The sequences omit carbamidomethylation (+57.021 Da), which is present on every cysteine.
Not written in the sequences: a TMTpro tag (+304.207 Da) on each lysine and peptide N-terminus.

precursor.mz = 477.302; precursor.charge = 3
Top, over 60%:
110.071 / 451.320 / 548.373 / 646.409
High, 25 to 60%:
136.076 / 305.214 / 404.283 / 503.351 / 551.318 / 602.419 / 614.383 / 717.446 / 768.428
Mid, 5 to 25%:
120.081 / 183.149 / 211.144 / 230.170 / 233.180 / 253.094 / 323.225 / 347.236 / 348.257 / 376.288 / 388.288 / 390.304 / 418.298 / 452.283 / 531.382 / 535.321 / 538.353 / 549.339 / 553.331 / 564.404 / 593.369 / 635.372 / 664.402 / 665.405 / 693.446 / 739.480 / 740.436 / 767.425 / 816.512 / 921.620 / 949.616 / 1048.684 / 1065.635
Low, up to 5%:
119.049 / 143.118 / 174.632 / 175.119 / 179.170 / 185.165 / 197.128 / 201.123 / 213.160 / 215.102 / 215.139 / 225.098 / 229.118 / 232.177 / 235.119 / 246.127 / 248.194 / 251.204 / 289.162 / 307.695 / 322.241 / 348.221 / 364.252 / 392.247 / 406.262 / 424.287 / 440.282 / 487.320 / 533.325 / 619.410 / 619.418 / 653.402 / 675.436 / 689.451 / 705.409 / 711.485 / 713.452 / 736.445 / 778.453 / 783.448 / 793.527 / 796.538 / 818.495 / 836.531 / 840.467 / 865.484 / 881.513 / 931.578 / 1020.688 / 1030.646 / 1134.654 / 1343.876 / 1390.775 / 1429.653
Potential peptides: {"LLDAVYK": "65%", "ILDAVYK": "25%"}
Peak identities for the first candidate: [(451.32, "y1"), (646.41, "b3"), (717.45, "b4"), (305.21, "intact tag"), (614.38, "y2"), (136.08, "imm Y"), (418.30, "b1"), (531.38, "b2"), (390.30, "a1"), (816.51, "b5"), (689.45, "a4"), (307.70, "y2^2+"), (881.51, "y5-H2O"), (713.45, "y3")]

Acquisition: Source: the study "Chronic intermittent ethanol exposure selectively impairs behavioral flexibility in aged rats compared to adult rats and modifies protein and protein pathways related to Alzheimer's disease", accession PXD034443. The biological material was derived from Rattus norvegicus. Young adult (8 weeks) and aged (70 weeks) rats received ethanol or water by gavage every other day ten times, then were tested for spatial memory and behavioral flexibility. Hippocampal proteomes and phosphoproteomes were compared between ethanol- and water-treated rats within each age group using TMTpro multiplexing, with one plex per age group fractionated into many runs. Recorded for this sample: material: hippocampus; time: aged (70 weeks old at start); tmt mix: ethanol gavage and water gavage rats; fraction: 14. The proteins were cleaved with trypsin. Tandem mass spectra were obtained on Q Exactive HF.